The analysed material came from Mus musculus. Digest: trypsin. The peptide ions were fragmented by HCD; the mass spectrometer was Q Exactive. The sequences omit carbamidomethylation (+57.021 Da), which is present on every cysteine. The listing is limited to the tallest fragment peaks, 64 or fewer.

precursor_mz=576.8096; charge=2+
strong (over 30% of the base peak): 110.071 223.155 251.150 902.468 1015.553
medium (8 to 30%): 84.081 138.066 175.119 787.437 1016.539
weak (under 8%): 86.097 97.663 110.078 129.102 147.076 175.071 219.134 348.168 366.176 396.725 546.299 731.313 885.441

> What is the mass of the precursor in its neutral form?
Multiplying (m/z − 1.00728) by 2 gives a neutral mass of 1151.605 Da.

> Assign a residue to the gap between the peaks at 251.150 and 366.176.
A residue mass of 115.027, that of aspartate (D), matches the observed gap of 115.026.

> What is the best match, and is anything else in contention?
HIDQLK(gg)ER - 0.99

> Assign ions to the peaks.
L/I immonium = 86.10 | H immonium = 110.07 | y1 = 175.12 | a2 = 223.16 | b2 = 251.15 | b3-H2O = 348.17 | b3 = 366.18 | y3 = 546.30 | y5 = 787.44 | y6-NH3 = 885.44 | y6 = 902.47 | y7 = 1015.55

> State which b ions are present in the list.
b2 and b3.

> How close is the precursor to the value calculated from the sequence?
-0.1 ppm, based on a calculated m/z of 576.8096.